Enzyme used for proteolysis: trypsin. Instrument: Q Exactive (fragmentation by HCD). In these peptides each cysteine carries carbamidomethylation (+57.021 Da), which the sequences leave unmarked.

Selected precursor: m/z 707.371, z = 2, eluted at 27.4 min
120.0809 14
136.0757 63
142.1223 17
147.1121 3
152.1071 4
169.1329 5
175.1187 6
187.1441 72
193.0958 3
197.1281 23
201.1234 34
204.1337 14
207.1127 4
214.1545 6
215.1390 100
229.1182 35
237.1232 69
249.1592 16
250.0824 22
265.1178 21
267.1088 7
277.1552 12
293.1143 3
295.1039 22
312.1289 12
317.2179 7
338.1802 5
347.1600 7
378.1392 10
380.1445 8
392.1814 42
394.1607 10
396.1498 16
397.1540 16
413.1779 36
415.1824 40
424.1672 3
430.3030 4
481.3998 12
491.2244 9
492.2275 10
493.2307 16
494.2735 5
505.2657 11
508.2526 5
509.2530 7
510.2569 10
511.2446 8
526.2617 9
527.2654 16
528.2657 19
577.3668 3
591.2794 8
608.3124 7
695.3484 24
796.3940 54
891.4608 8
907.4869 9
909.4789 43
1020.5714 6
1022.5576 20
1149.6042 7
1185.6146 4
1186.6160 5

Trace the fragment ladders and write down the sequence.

The neutral mass is 1412.727 Da for the 2+ precursor at m/z 707.371.

y ladder (C-terminus first), start = water + proton (19.018):
y1 175.1187: +156.1009 = R
y2 338.1802: +163.0615 = Y
y(n) 494.2735: +156.0933 = perhaps R, or G + V (order unknown)
y(n) 608.3124: +114.0389 = N
y(n) 695.3484: +87.0360 = S
y(n) 796.3940: +101.0456 = T
y(n) 909.4789: +113.0849 = L/I
y(n) 1022.5576: +113.0787 = L/I
y(n) 1185.6146: +163.0570 = Y
Interval from the last y ion to the full peptide (MH+): 228.12 = perhaps D + L/I, or E + V (order unknown)

b-ion ladder, read starting at the N-terminus, from a single proton (1.007):
b2 229.1182: +228.1109 = perhaps D + L/I, or E + V, or M + P (order unknown)
b3 392.1814: +163.0632 = Y
b4 505.2657: +113.0843 = L/I

Reading, N- to C-terminus: {228.1109}YLLTSN{156.0933}YR (unresolved stretches are given as masses). L stands for leucine or isoleucine, which have the same mass.

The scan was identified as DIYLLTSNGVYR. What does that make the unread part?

228.1109: DI, 228.111 by calculation
156.0933: GV, 156.090 by calculation
The whole peptide comes to 1412.730 Da, against 1412.727 measured.

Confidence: almost certain
Fragment ions:
- 136.0757: imm. Y
- 175.1187: y1
- 201.1234: a2
- 229.1182: b2
- 338.1802: y2
- 392.1814: b3
- 494.2735: y4
- 505.2657: b4
- 608.3124: y5
- 695.3484: y6
- 796.3940: y7
- 891.4608: y8-H2O
- 909.4789: y8
- 1022.5576: y9
- 1185.6146: y10
- 1186.6160: y10+i